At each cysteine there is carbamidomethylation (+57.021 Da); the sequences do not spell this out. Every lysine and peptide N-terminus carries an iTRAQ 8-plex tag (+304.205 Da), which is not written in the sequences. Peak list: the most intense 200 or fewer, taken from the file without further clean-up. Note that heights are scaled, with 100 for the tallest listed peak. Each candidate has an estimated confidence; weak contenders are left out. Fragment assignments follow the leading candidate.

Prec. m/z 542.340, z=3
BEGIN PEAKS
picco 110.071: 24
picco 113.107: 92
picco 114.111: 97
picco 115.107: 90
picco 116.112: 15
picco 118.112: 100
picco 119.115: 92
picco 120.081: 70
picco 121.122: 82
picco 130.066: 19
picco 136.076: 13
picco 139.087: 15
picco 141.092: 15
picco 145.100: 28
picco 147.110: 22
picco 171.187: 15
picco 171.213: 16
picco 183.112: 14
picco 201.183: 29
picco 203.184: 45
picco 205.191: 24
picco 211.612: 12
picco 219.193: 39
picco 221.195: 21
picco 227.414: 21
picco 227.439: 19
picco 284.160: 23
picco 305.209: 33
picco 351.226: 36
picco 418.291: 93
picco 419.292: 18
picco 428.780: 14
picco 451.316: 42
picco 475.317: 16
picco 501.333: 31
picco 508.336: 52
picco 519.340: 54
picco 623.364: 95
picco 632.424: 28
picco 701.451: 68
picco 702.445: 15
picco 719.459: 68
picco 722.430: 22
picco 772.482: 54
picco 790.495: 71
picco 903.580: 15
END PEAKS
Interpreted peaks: y1+ +K (451.316), y2+ +G (508.336), y3+ +D (623.364), y4+ +V (722.430), b1+ +L (418.291), b2+ +T (519.340), b3+ +L (632.424), b4+ +S (719.459), b5+ +A (790.495), b6+ +L (903.580), b2-H2O+ (501.333), b4-H2O+ (701.451), b5-H2O+ (772.482), cleaved tag (305.209), reporter (113.107), reporter (114.111), reporter (115.107), reporter (116.112), reporter (118.112), reporter (119.115), reporter (121.122), b1+ isotope (419.292)
Candidates, best first: {"LTLSALVDGK": "99%"}
PTMs: only the fixed ones
Formula: C59[13C]14H129N17[15N]2O21
Calculated mass: 1624.0021 Da
Backbone bonds with an ion: 9 of 9
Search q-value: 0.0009
Observed mass: 1623.998 Da
Order taken from the database: none

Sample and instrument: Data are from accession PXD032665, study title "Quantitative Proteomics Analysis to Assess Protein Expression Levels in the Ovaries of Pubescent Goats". Derived from Capra hircus. The proteins had been digested by trypsin. The measurements were made on Q Exactive HF.